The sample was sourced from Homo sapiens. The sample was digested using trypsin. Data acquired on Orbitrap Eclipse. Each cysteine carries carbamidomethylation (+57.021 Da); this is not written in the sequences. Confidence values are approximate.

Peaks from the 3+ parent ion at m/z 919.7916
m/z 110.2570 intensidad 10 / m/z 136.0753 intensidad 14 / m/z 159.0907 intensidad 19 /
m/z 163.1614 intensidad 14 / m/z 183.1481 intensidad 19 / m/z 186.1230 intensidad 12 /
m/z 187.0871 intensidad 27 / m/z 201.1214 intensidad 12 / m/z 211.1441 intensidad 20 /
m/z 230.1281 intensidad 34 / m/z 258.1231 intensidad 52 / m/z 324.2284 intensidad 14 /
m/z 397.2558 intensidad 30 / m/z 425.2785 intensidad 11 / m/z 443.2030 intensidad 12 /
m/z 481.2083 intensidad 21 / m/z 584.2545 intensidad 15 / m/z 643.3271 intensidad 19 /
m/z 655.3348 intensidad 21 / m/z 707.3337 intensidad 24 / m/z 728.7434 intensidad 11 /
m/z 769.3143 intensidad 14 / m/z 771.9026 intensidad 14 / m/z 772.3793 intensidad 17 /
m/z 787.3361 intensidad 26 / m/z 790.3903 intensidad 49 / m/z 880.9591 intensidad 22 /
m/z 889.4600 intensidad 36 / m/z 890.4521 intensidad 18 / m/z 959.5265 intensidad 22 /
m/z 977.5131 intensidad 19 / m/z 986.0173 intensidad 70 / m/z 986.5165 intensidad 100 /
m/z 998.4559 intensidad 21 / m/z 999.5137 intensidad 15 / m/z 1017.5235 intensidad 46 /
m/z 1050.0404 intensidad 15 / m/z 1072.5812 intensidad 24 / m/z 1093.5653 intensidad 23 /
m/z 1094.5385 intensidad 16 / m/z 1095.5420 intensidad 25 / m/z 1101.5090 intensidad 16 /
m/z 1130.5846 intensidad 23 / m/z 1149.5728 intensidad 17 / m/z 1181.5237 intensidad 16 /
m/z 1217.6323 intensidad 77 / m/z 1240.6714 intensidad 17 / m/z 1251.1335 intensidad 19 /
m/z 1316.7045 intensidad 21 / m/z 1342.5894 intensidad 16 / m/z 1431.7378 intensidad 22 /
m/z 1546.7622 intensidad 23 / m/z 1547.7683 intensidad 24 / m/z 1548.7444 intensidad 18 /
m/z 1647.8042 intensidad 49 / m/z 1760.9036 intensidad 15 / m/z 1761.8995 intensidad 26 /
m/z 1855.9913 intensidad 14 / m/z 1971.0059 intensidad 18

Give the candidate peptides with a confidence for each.
AWGQESGAPILTDDVSLQVFMDHLK - confident, 99%

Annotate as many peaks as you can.
ion	m/z
imm. W	159.0907
int(PI-CO)	183.1481
int(SL)	201.1214
int(PI)	211.1441
a2	230.1281
b2	258.1231
int(PIL)	324.2284
y3	397.2558
int(PILT)	425.2785
b4	443.2030
y5	643.3271
b8-H2O	769.3143
y6-H2O	772.3793
b8	787.3361
y6	790.3903
y15²⁺	880.9591
y7	889.4600
y17-NH3²⁺	977.5131
y17²⁺	986.0173
y17²⁺ 13C	986.5165
y8-H2O	999.5137
y8	1017.5235
y19²⁺	1050.0404
y20²⁺	1093.5653
y9	1130.5846
y21-NH3²⁺	1149.5728
y10	1217.6323
y11	1316.7045
y12	1431.7378
y13	1546.7622
y13 13C	1547.7683
y14	1647.8042
y15	1760.9036
y15 13C	1761.8995
y16-H2O	1855.9913
y17	1971.0059

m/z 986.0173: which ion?
What appears at m/z 986.0173 is y17²⁺, namely the last 17 residues (PILTDDVSLQVFMDHLK), charge 2+.